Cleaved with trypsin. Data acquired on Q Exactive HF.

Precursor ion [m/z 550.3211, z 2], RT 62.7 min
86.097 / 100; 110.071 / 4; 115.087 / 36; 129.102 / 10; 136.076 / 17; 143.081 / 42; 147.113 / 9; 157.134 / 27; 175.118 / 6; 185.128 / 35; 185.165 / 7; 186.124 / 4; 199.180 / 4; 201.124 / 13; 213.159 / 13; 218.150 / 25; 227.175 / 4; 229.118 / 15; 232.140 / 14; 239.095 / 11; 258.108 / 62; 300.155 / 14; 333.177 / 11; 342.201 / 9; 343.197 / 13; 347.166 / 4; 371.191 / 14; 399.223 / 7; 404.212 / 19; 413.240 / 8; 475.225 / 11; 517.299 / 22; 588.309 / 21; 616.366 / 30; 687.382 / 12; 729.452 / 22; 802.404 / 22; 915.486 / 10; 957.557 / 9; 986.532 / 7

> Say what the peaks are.
147.11: y1; 218.15: y2; 333.18: y3; 404.21: y4; 517.30: y5; 616.37: y6; 729.45: y7; 957.56: y9; 143.08: b2; 258.11: b3; 371.19: b4; 129.10: y1-H2O; 201.12: y2-NH3; 115.09: a2; 343.20: a4; 185.17: internal LV-CO; 199.18: internal LL-CO; 213.16: internal LV; 227.18: internal LL; 229.12: internal DL; 300.16: internal ADL; 342.20: internal DLL; 399.22: internal VIAD; 86.10: immonium L/I

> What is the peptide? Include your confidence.
AADLLVIADAK (confident, 99%)
Likely also present: LALDVLQDGR (2+, m/z 550.31): 175.12: y1; 185.13: b2; 232.14: y2; 347.17: y3; 413.24: b4; 475.23: y4; 588.31: y5; 687.38: y6; 802.40: y7; 915.49: y8